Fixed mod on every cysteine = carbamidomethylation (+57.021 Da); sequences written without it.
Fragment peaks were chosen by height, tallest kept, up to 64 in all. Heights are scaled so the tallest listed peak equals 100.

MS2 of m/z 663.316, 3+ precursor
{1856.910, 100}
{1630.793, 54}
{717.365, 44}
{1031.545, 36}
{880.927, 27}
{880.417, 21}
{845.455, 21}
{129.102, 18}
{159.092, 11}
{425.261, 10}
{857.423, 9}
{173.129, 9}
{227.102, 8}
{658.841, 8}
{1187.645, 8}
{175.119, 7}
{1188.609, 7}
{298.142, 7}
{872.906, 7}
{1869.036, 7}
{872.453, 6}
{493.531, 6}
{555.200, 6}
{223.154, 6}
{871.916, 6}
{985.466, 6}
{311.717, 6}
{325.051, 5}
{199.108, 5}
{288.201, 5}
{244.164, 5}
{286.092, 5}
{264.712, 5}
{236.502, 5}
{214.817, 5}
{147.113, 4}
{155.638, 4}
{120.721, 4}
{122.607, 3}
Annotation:
159.09 imm W
175.12 y1
199.11 internal-PE-CO
227.10 internal-PE
288.20 y2
298.14 internal-PEA
425.26 y3
658.84 y10²⁺
717.37 y5
845.46 y6
871.92 y14-NH3²⁺
880.42 y14²⁺
880.93 y14²⁺ 13C
1031.55 y7
1187.65 y9
1630.79 y13
1856.91 y15
Putative peptide: MPEAQDEGVWKYEHLR
Certainty: 0.99
Formula: C88H130N24O27S
Calculated monoisotopic mass: 1986.9258 Da
Bonds covered: 11 of 15
Residues whose order the peaks leave open: A4-D6, G8-V9, Y12-E13

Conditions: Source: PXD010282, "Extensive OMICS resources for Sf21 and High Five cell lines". The study covers Spodoptera frugiperda and Trichoplusia ni. The sample: strain: High Five; material: cells; extract: tryptic peptides, high pH reversed-phase prefractionated; method: MaxQuant Andromeda peak list, HCD FTMS. Enzyme: trypsin. Charge deconvolution was applied to those fragments whose charge was readable.